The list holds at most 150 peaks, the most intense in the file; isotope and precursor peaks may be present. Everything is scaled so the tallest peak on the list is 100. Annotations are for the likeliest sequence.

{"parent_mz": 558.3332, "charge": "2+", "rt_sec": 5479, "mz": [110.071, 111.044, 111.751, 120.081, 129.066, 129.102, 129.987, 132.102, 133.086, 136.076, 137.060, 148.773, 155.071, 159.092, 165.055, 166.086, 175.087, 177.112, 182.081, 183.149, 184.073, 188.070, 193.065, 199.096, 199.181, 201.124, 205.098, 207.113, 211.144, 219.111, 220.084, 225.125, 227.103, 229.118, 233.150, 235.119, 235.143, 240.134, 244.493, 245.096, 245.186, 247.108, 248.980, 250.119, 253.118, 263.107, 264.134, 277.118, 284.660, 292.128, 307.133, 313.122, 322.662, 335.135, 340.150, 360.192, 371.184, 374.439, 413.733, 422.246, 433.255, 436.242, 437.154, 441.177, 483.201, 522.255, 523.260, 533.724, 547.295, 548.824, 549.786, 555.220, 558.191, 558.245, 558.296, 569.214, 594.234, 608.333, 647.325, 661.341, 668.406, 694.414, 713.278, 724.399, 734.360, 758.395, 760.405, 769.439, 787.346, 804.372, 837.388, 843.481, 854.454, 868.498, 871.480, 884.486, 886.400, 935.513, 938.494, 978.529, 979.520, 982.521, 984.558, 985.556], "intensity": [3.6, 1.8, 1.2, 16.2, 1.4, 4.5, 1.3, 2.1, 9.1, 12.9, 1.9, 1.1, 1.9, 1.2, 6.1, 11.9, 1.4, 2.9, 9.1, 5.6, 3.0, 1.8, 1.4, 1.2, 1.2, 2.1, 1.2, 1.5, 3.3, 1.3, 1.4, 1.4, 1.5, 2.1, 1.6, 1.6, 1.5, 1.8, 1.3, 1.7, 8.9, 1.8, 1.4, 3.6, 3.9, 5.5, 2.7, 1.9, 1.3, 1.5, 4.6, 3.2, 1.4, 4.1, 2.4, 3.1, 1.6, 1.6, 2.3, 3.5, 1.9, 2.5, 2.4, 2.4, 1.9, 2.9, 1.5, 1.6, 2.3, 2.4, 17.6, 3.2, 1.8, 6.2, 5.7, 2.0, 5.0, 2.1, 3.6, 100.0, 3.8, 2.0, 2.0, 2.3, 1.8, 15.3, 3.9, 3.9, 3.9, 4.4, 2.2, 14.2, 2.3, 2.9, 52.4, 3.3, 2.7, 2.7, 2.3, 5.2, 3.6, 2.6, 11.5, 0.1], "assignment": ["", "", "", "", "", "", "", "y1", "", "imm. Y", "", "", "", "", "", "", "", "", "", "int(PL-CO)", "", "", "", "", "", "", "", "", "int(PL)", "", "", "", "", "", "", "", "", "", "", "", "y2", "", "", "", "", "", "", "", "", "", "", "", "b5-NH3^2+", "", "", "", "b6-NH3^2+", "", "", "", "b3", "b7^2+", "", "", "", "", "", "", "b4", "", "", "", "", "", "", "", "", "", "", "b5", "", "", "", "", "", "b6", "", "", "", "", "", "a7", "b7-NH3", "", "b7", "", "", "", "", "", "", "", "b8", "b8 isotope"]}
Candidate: RYINNPLLI
ID confidence: confident, 99%
Other contenders: none found
Modifications: none
Calculated monoisotopic mass: 1114.6499 Da
Intensity explained: 47%
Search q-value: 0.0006
Protein match: Tubulin polyglutamylase TTLL5 (TTLL5, Q6EMB2)
Neutral mass: 1114.652 Da
Residues the ladder does not order: R1-I3
Another precursor seems to contribute: NYGMQPLMY/2 at m/z 558.75, with y1 182.081, y2 313.122, b3 335.135, y4 523.260, b5 594.234, b7 804.372

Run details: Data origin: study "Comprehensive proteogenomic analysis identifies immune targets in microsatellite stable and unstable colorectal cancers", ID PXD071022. Species sampled: Homo sapiens. Conditions of this sample: material: primary tumor tissue (colon); clinical group: mucinous adenocarcinoma; extract: HLA class I peptides (W6/32 immunoprecipitation). Protease digestion: not performed. Mass spectrometer: Orbitrap Ascend.